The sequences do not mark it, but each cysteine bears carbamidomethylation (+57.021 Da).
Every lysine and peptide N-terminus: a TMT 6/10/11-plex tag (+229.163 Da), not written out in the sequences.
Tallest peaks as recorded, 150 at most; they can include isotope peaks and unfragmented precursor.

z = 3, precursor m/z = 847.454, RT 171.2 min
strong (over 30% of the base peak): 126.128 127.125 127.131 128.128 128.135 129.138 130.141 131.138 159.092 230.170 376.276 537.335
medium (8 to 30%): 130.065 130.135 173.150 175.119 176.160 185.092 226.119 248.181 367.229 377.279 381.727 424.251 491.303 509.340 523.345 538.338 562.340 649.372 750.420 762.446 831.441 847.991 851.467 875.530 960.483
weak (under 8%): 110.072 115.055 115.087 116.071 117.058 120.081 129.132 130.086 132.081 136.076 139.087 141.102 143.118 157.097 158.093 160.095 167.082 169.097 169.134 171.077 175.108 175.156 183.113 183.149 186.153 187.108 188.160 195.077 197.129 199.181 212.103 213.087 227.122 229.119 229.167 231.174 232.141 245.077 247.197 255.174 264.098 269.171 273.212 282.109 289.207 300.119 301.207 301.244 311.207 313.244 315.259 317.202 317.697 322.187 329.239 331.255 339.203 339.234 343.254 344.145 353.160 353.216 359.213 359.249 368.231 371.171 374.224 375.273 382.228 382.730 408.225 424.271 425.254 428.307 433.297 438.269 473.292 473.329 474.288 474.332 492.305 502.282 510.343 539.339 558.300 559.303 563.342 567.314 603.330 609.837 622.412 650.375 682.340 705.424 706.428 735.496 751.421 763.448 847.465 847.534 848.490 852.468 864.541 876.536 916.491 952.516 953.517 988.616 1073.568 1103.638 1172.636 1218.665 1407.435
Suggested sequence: HGLPAGLLDDPSWTTTSADK
Assignment confidence: near certain, 99%
Modifications: only the fixed ones
Formula: C107[13C]8H180N26[15N]2O36
Cleavages seen: 17 of 19
Precursor neutral mass: 2539.340 Da
Residues whose order the peaks leave open: P11-W13
Ions assigned:
  110.07 Imm-H
  126.13 tag reporter
  127.13 tag reporter
  127.13 tag reporter
  128.13 tag reporter
  128.14 tag reporter
  129.13 tag reporter
  129.14 tag reporter
  130.14 tag reporter
  130.14 tag reporter
  131.14 tag reporter
  141.10 int. PA-CO
  157.10 int. PS-CO
  159.09 Imm-W
  160.10 Imm-W iso1
  167.08 int. PS-H2O
  169.10 int. PA
  185.09 int. PS
  213.09 int. DP
  226.12 int. PAG
  227.12 int. PAG iso1
  229.12 int. LD
  230.17 intact tag
  231.17 intact tag iso1
  269.17 b_3++
  282.11 int. DPS-H2O
  300.12 int. DPS
  317.70 b_4++
  339.20 int. GLPA
  339.23 a_1+
  344.15 int. LDD
  353.16 int. PSW-H2O
  353.22 b_5++
  359.25 y_1-NH3+
  367.23 b_1+
  368.23 b_1+ iso1
  371.17 int. PSW
  376.28 y_1+
  377.28 y_1+ iso1
  381.73 b_6++
  382.23 b_6++ iso1
  382.73 b_6++ iso2
  424.25 b_2+
  425.25 b_2+ iso1
  438.27 b_7++
  473.29 y_2-H2O+
  491.30 y_2+
  492.31 y_2+ iso1
  509.34 a_3+
  510.34 a_3+ iso1
  537.34 b_3+
  538.34 b_3+ iso1
  539.34 b_3+ iso2
  562.34 y_3+
  563.34 y_3+ iso1
  567.31 int. PAGLLD
  609.84 b_10++
  649.37 y_4+
  650.38 y_4+ iso1
  705.42 b_5+
  706.43 b_5+ iso1
  750.42 y_5+
  751.42 y_5+ iso1
  762.45 b_6+
  763.45 b_6+ iso1
  847.53 a_7+
  851.47 y_6+
  852.47 y_6+ iso1
  875.53 b_7+
  876.54 b_7+ iso1
  952.52 y_7+
  953.52 y_7+ iso1
  988.62 b_8+
  1103.64 b_9+
  1218.67 b_10+

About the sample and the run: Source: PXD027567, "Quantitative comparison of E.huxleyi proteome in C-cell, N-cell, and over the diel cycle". In terms of species, the sample is from Emiliania huxleyi. Digestion protease: trypsin. Fragmentation by HCD; spectra measured on Q Exactive HF.